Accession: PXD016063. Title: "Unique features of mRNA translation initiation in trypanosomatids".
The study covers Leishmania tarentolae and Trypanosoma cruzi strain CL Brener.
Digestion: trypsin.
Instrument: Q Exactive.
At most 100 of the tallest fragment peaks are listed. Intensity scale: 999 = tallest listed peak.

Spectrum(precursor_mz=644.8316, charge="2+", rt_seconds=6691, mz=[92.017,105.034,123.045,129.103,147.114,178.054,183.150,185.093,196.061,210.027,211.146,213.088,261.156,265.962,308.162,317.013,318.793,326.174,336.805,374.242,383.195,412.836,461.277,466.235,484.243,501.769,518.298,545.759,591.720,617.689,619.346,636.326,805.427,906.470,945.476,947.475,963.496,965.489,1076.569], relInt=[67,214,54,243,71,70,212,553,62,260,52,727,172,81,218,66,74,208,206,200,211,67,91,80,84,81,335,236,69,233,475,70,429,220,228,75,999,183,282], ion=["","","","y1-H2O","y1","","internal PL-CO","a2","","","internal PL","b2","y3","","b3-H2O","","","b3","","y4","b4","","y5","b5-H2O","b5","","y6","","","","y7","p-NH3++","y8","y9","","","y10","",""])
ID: DPLGTWTGSLGGK
How sure: 0.99
Formula: C57H89N15O19; Calculated monoisotopic mass: 1287.6459 Da; Mass error: +2.1 ppm; Cleavages seen: 10 of 12; Taxon: Trypanosoma cruzi; Observed mass: 1287.649 Da; Residues the ladder does not order: D1-P2